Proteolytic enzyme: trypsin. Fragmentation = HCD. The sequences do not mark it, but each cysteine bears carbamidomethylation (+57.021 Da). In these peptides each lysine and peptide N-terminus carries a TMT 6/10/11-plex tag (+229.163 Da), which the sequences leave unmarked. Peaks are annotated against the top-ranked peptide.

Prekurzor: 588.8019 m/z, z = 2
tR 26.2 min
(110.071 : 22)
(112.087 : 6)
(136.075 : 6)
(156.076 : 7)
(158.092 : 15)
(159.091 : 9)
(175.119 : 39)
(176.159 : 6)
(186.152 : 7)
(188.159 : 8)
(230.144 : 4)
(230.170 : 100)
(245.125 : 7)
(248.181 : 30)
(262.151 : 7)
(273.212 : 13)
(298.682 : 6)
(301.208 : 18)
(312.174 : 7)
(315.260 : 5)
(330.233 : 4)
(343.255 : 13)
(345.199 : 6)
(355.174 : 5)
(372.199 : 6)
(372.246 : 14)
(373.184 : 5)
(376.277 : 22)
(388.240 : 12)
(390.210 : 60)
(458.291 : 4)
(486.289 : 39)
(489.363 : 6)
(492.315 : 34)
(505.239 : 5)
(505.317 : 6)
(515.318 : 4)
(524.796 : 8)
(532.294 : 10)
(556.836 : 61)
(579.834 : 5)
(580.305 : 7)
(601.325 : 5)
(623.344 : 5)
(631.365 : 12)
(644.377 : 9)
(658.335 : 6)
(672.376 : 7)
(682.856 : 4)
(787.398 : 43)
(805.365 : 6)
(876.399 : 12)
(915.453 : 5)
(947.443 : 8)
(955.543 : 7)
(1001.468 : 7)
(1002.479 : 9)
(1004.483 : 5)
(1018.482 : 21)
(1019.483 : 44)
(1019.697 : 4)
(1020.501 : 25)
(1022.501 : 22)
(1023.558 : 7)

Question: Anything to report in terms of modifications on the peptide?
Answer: No, nothing to report.

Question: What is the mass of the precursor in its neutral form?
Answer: The neutral mass is 1175.589 Da, from (m/z − 1.00728) × 2.

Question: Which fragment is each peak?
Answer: y1 (175.119) | y2 (262.151) | y3 (390.210) | y4 (505.239) | y6 (805.365) | y7 (876.399) | b1 (301.208) | b2 (372.246) | b3 (486.289) | b4 (672.376) | b5 (787.398) | b6 (915.453) | b7 (1002.479) | y1-NH3 (158.092) | y2-NH3 (245.125) | y3-H2O (372.199) | y3-NH3 (373.184) | a1 (273.212) | a3 (458.291) | a4 (644.377) | immonium R-NH3 (112.087) | immonium W (159.091) | cleaved tag (230.170)

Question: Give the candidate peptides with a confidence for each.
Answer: AANWDQSR
P(correct): 0.99

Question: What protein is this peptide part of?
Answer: Clavesin-1 (CLVS1, Q8IUQ0, Homo sapiens), residues 145 to 152 (shared; other genes: 3).

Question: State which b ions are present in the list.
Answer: b1, b2, b3, b4, b5, b6 and b7.